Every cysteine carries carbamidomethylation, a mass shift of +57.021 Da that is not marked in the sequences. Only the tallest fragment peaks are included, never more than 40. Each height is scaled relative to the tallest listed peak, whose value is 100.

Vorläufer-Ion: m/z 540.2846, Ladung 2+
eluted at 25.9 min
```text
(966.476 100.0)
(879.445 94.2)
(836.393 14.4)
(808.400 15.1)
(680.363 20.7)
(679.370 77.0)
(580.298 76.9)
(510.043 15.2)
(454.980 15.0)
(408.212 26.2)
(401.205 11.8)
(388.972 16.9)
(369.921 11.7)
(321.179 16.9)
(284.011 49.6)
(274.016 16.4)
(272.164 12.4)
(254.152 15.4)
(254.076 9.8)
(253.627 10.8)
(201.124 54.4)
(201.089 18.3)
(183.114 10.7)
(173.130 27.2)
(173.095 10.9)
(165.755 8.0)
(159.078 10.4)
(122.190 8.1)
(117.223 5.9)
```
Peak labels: y3 +SSK 321.179, y4 +S 408.212, y6 +TA 580.298, y7 +V 679.370, y8 +E 808.400, y9 +A 879.445, y10 +S 966.476, b2 +IS 201.124, b3 +A 272.164, b4 +E 401.205, b2-H2O 183.114, b3-H2O 254.152, a2 173.130, internal-SA 159.078, internal-TA 173.095, internal-AE 201.089
Likeliest peptide: ISAEVTASSSK (0.99)
Monoisotopic mass: 1078.5506 Da
Explained intensity: 74%
Bonds covered: 7 of 10
Protein: Bone morphogenetic protein 15 (BMP15, O95972)
Protein positions: 272-282
Organism: Homo sapiens
Precursor neutral mass: 1078.555 Da
Residues whose order the peaks leave open: T6-A7, S9-K11

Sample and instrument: Material from Homo sapiens was analysed. Tandem mass spectra were obtained by HCD.